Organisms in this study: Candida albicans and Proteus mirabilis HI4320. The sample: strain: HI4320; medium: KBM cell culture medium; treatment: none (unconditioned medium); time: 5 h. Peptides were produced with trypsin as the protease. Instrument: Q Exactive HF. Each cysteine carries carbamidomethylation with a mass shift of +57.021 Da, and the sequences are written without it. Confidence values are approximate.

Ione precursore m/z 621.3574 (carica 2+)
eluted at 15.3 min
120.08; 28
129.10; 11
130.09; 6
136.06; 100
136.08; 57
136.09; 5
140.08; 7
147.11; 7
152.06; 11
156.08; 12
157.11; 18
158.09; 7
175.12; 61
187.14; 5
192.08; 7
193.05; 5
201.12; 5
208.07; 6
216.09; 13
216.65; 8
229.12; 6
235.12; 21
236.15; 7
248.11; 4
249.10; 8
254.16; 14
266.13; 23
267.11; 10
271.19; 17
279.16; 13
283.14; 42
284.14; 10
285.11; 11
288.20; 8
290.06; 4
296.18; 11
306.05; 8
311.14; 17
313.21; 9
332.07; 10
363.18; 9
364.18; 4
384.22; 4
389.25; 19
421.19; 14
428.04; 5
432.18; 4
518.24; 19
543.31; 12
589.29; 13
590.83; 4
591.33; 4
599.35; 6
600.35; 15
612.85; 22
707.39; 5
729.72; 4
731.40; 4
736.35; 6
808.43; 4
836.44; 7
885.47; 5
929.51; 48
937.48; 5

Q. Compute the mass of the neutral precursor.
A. (m/z − 1.00728) × 2 = 1240.700 Da.

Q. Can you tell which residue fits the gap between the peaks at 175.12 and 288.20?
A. They sit 113.08 apart, and that matches leucine or isoleucine (L/I) (residue mass 113.08).

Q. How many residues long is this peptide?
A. Its length is 11 residues.

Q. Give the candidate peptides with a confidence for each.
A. RRPTGGVETLR
Certainty: 99%

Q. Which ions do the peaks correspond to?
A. y1-H2O (157.11), y1-NH3 (158.09), y1 (175.12), y2 (288.20), b2-NH3 (296.18), b2 (313.21), y3 (389.25), y10^2 (543.31), y5-H2O (599.35), precursor-NH3^2 (612.85), b7-NH3 (707.39), y7 (731.40), b8-NH3 (836.44), y9 (929.51), b9-NH3 (937.48)

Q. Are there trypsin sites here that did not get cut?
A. 1 skipped, after R1.

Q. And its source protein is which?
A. Phosphoenolpyruvate carboxylase (ppc, B4F183, Proteus mirabilis), residues 702 to 712.

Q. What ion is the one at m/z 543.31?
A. The peak at m/z 543.31 is y10^2: the last 10 residues (RPTGGVETLR), charge 2+.

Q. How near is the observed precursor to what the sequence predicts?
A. The error is +0.2 ppm, given a calculated m/z of 621.3573.